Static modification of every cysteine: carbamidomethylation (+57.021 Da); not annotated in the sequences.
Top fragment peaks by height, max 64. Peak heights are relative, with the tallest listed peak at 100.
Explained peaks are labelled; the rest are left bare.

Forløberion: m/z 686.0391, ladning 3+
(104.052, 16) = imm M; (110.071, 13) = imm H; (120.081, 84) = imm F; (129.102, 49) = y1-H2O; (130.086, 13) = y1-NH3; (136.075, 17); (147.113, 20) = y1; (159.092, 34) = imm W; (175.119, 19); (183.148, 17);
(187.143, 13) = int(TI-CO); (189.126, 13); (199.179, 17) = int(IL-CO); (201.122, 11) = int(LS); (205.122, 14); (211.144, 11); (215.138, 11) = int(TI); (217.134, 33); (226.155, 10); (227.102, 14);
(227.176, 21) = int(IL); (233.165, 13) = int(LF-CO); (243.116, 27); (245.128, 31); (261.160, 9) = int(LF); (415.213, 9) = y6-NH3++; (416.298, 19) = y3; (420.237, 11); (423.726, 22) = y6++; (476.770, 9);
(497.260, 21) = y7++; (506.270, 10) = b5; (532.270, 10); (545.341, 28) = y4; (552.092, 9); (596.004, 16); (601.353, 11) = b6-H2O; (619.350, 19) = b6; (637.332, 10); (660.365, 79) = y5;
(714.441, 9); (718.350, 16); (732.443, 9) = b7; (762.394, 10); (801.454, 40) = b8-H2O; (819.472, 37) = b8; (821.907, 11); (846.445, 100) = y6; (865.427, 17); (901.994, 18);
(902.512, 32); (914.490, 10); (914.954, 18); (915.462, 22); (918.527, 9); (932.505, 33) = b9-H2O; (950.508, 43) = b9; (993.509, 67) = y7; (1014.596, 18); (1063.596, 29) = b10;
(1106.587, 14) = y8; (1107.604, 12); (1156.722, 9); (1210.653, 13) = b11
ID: LGPHTILSMLFWDELRK (0.99)
Molecular formula: C96H150N24O24S
Explained intensity: 66%
Cleavages seen: 11 of 16
Order not shown by the fragments: L1-T5, L15-R16

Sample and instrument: Recorded for this sample: run type: standard. For these spectra the fragmentation method was HCD. Material: synthetic peptides.